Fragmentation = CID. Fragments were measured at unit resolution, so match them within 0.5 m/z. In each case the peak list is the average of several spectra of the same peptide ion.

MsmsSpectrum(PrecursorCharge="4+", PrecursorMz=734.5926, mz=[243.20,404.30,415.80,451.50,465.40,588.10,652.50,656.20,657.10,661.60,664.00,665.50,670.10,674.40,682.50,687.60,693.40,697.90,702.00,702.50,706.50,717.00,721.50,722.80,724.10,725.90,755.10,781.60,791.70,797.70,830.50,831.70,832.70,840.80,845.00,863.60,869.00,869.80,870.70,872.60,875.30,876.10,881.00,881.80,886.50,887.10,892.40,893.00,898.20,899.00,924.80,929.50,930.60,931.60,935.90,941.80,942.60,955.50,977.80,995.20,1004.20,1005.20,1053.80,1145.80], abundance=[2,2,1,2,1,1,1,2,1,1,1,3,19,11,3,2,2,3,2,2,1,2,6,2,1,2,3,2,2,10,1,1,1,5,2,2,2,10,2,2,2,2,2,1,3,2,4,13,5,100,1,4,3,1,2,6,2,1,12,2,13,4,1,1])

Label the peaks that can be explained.
ion	m/z
y7	693.40
y15++	781.60
y17++ +ST	875.30
y19++ +PC(cam)	1004.20
y19+++	670.10
y22+++ +QRV	797.70
y24+++ +SE	869.80
y26+++ +ES	941.80
b6	674.40
b8 +RV	929.50

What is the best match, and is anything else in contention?
- LESSEQRVPC(cam)STSYHSSGLHSSDGVTK (confidence 99%)

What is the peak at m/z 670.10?
At m/z 670.10: y19+++, corresponding to the last 19 residues (PCSTSYHSSGLHSSDGVTK), charge 3+.

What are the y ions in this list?
y7, y15, y17, y19, y22, y24 and y26.

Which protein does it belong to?
Phosphatase and actin regulator 1 (Phactr1, P62024), residues 327 to 353.

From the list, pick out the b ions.
b6 and b8.